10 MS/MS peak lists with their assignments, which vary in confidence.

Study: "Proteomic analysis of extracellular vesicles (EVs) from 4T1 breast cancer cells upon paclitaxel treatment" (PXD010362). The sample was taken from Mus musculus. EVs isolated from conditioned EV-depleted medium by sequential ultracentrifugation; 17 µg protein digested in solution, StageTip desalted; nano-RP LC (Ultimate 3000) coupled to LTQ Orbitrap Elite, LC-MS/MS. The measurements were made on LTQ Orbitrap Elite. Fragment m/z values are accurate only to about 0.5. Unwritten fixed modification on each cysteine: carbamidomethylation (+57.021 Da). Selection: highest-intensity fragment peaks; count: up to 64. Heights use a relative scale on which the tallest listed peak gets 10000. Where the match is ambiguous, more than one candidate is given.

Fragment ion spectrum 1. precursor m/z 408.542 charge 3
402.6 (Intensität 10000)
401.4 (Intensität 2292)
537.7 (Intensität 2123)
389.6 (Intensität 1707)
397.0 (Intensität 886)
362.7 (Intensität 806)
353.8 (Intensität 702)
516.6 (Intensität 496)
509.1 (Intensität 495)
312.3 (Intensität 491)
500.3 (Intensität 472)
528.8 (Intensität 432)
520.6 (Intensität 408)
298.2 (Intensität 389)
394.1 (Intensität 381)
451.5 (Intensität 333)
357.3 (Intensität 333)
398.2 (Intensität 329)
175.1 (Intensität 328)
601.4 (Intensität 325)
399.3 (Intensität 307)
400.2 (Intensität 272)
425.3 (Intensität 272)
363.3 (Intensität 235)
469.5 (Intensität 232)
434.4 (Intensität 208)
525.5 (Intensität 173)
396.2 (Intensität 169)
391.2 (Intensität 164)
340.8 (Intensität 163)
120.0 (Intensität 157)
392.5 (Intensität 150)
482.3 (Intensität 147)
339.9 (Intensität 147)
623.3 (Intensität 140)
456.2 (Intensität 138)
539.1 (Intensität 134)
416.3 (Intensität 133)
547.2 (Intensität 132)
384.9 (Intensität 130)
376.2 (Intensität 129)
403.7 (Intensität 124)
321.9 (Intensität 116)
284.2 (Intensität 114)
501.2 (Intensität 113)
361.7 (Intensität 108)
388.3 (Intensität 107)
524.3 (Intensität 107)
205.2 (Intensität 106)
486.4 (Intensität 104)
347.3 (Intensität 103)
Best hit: unassigned

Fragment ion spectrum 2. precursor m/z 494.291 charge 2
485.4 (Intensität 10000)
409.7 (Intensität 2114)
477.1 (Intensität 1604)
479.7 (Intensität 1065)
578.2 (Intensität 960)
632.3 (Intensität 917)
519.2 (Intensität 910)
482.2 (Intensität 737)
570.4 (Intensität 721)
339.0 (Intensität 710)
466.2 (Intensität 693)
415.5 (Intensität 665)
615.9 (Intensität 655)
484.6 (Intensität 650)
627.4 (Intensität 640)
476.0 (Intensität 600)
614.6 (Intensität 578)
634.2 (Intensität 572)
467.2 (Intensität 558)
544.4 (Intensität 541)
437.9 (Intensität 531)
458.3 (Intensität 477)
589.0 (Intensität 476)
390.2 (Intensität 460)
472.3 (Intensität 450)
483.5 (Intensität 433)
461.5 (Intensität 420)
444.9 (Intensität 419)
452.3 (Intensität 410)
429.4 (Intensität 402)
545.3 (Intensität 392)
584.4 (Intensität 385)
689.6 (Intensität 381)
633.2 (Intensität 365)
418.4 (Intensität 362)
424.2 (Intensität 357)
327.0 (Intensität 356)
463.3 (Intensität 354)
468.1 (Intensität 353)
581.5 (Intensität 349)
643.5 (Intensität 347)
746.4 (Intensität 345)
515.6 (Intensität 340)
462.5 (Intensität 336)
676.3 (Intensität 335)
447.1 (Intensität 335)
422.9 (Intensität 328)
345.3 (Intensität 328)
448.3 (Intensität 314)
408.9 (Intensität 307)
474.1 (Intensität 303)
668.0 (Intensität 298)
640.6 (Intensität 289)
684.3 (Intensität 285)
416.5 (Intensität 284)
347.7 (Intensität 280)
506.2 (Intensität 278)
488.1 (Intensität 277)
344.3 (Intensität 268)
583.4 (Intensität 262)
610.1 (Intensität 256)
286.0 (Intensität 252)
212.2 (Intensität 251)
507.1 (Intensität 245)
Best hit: not identified

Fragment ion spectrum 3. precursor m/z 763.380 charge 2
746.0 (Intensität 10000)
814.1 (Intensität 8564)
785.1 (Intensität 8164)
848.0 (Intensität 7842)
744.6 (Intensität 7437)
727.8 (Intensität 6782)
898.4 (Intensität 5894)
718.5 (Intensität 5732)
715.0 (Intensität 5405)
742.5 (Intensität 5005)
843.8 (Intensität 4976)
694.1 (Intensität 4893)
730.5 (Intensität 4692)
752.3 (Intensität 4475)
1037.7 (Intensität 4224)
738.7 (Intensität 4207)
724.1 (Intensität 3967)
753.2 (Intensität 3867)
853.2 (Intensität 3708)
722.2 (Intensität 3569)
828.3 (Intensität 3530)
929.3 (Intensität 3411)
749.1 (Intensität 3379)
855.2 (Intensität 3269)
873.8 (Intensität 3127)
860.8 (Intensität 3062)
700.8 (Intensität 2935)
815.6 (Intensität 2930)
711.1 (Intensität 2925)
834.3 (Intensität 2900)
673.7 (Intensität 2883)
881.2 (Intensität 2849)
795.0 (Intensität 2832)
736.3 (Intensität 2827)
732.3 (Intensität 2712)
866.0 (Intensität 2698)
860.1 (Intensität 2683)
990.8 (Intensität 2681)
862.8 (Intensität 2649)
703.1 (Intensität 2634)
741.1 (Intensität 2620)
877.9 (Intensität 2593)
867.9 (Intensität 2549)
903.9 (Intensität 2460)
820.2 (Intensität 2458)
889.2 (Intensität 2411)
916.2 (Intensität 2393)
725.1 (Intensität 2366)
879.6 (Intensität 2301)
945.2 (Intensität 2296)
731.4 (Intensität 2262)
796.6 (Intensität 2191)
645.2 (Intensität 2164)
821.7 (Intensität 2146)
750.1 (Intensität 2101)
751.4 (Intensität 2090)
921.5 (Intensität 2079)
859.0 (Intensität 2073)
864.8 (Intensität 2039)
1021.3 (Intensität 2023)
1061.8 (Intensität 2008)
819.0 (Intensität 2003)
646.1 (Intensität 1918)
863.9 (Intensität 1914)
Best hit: no peptide assigned

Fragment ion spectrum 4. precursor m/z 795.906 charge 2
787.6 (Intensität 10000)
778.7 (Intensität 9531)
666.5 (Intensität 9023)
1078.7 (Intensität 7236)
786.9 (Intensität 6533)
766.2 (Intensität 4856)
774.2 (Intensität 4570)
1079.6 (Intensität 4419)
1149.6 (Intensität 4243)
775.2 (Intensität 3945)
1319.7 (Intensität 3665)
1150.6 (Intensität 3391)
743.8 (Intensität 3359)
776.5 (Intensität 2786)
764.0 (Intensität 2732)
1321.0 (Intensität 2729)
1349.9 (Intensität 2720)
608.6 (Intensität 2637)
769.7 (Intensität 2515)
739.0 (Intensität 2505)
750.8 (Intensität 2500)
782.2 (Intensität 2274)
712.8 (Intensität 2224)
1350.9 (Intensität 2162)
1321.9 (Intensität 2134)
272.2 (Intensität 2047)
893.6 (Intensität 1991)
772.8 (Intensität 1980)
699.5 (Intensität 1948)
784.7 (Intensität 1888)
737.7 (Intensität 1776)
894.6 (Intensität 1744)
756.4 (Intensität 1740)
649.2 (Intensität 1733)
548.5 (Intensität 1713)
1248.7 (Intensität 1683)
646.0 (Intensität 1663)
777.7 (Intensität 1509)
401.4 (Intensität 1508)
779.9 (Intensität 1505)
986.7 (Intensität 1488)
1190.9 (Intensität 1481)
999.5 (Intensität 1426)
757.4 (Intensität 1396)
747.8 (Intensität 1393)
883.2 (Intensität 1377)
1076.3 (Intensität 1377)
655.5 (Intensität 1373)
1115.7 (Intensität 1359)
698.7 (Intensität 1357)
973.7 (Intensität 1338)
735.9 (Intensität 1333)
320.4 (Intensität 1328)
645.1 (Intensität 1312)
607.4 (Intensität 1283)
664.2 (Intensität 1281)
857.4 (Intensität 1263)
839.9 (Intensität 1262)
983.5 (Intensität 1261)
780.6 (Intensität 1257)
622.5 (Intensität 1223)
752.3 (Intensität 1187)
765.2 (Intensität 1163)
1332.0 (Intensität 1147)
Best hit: KITVAGQNCAFEPR, firm
Calculated monoisotopic mass: 1589.7984 Da
Intensity explained: 27%
Backbone bonds with an ion: 8 of 13
Protein match: Plexin-B2 (Plxnb2, B2RXS4)
Species: Mus musculus
Annotated peaks: 272.2 y2, 401.4 y3, 548.5 y4, 893.6 y7, 1078.7 y9, 1149.6 y10, 1248.7 y11, 1349.9 y12, 698.7 b7, 1319.7 b12, 786.9 parent-18^2, 1079.6 y9 M+1, 1150.6 y10 M+1, 1350.9 y12 M+1

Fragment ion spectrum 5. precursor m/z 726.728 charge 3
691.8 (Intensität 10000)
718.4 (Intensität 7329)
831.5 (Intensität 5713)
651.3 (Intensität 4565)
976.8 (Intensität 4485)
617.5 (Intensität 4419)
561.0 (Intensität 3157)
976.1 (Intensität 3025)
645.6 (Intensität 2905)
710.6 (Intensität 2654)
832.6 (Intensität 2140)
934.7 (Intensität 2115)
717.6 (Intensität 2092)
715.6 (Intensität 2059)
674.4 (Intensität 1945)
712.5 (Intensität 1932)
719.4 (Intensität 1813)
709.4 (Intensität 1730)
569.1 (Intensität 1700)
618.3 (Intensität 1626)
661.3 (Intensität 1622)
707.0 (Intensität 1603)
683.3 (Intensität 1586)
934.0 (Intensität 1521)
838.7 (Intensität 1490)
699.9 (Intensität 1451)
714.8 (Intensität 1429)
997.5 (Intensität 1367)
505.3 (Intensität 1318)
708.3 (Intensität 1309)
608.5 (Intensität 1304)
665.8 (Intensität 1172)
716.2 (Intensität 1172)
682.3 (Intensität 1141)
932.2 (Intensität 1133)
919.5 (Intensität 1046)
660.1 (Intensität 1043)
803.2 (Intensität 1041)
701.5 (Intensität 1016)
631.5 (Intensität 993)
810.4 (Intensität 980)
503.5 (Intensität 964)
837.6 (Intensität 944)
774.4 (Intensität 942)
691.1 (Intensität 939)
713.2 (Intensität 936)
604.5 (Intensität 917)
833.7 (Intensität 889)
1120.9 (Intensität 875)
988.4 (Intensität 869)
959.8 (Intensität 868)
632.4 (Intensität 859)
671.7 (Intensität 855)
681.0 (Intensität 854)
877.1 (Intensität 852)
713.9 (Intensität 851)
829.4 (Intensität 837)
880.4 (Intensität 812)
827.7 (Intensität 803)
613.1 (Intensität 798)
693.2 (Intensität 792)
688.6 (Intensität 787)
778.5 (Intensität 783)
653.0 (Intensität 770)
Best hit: no reliable match

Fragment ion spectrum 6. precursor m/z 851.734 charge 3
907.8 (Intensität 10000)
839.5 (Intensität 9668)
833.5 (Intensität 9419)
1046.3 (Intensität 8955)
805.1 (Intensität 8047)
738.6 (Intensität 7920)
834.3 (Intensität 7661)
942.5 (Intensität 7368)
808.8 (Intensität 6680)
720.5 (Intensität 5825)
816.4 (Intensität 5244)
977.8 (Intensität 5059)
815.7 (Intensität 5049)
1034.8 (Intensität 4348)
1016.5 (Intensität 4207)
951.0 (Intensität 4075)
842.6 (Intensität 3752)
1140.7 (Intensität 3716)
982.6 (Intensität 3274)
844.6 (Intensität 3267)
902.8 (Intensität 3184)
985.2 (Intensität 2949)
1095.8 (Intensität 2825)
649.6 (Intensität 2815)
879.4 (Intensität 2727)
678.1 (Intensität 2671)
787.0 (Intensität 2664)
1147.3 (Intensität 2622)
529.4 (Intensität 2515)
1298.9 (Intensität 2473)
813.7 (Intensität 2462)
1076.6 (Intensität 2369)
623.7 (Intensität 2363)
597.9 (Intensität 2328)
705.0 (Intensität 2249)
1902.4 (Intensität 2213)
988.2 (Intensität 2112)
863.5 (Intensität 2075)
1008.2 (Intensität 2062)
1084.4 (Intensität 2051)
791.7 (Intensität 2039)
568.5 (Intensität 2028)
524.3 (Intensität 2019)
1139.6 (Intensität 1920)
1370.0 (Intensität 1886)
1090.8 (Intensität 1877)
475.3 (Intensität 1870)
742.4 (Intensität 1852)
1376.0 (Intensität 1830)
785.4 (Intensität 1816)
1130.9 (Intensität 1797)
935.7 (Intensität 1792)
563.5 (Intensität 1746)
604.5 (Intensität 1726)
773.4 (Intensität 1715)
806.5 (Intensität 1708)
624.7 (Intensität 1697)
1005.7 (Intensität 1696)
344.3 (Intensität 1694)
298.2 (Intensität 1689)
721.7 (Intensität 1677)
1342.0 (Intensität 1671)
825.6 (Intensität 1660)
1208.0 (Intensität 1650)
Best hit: no peptide assigned

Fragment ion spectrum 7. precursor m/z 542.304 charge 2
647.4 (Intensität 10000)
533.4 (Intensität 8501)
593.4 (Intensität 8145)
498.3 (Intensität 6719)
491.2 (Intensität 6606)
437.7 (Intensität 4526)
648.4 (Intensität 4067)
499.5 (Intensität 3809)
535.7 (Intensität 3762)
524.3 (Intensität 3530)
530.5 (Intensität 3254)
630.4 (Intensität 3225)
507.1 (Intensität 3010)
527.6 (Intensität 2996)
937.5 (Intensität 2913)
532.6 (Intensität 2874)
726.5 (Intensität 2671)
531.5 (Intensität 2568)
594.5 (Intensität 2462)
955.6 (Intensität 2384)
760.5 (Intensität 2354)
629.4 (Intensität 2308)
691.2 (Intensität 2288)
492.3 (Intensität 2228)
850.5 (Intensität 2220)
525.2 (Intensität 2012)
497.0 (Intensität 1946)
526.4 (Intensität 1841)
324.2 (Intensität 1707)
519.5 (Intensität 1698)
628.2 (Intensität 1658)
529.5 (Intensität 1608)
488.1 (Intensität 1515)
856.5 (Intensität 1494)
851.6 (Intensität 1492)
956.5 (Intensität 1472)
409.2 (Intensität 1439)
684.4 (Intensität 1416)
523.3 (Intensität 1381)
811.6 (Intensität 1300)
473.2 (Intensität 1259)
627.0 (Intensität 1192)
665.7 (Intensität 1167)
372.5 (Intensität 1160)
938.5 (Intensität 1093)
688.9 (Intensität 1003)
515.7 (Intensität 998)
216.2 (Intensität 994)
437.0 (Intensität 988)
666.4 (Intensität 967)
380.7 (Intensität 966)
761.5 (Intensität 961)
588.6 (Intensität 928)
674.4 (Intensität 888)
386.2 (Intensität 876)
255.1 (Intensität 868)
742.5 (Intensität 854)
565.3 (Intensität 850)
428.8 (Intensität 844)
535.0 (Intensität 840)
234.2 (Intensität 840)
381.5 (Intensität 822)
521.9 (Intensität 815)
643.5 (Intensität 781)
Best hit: [Ammonia-loss]-QVLIRPCSK, firm
Calculated monoisotopic mass: 1082.5907 Da
Intensity explained: 51%
Backbone bonds with an ion: 6 of 8
Protein match: Small ribosomal subunit protein uS8 (Rps15a, P62245)
Species: Mus musculus
Annotated peaks: 234.2 y2, 491.2 y4, 647.4 y5, 760.5 y6, 437.7 y7^2, 593.4 b5, 850.5 b7, 937.5 b8, 216.2 y2-18, 473.2 y4-18, 629.4 y5-18, 630.4 y5-17, 742.5 y6-18, 856.5 y7-17, 955.6 y8-17, 324.2 b3 or y5^2, 533.4 parent-18^2, 492.3 y4 M+1, 594.5 b5 M+1, 648.4 y5 M+1, 761.5 y6 M+1, 851.6 b7 M+1, 938.5 b8 M+1, 956.5 y8-17 M+1

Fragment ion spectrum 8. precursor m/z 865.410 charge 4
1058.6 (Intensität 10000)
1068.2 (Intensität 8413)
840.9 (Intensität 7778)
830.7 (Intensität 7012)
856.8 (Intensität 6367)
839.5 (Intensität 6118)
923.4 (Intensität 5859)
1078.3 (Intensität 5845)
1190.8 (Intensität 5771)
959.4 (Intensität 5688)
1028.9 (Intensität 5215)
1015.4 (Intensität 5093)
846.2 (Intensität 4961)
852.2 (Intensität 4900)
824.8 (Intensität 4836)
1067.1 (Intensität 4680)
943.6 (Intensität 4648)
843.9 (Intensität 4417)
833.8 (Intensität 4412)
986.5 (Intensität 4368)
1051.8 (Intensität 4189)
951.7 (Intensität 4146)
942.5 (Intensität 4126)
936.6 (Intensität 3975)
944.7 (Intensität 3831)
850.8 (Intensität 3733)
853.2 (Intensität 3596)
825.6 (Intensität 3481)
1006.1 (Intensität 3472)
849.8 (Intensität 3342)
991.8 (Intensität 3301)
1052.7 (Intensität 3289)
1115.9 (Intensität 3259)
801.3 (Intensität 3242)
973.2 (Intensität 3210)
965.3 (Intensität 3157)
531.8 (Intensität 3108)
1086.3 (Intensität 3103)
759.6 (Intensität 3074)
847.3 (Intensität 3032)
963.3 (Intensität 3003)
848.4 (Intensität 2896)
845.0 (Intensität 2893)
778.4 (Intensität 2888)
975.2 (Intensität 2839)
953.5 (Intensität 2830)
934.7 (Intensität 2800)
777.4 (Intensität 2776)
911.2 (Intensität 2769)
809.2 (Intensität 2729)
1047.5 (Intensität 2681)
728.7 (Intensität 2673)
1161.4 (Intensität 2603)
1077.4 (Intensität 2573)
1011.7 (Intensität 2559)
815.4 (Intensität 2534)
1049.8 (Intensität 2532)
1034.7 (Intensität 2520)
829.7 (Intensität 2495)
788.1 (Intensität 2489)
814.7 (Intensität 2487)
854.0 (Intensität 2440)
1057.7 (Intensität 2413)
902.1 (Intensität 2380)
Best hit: no reliable match

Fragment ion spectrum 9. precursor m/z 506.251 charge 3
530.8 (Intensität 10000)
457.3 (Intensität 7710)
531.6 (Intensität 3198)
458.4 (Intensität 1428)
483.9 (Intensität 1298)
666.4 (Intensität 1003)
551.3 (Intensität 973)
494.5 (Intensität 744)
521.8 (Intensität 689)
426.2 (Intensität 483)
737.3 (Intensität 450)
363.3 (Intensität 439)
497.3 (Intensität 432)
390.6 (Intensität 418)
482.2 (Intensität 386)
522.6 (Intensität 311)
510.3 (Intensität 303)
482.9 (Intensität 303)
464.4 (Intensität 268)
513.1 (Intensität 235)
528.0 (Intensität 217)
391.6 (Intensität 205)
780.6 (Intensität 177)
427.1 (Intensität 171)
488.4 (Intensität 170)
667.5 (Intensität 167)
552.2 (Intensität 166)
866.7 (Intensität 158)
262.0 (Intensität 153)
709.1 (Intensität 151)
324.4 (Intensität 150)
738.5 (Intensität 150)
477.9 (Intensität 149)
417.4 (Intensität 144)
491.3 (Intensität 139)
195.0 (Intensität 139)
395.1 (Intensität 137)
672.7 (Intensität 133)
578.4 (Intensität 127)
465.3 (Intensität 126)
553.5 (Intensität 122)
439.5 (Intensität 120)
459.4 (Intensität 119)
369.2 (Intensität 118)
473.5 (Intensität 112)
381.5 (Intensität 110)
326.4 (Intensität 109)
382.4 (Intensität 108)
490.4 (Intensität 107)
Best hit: unassigned

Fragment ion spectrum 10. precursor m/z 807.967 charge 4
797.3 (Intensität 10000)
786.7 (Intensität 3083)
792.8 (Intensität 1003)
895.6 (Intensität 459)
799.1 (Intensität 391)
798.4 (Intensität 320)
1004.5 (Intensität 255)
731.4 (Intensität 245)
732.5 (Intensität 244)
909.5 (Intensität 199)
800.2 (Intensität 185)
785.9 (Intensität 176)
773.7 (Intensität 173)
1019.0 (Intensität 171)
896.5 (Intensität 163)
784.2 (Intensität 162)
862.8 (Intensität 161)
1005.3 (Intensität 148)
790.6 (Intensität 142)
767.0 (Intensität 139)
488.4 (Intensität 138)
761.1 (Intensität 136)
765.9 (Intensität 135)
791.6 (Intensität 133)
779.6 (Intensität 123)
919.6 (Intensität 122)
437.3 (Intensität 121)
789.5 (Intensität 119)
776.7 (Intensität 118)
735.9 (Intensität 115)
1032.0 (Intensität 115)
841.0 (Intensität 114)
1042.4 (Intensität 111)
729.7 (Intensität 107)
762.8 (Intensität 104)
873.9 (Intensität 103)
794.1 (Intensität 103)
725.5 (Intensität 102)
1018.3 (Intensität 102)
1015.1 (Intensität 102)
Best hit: no confident match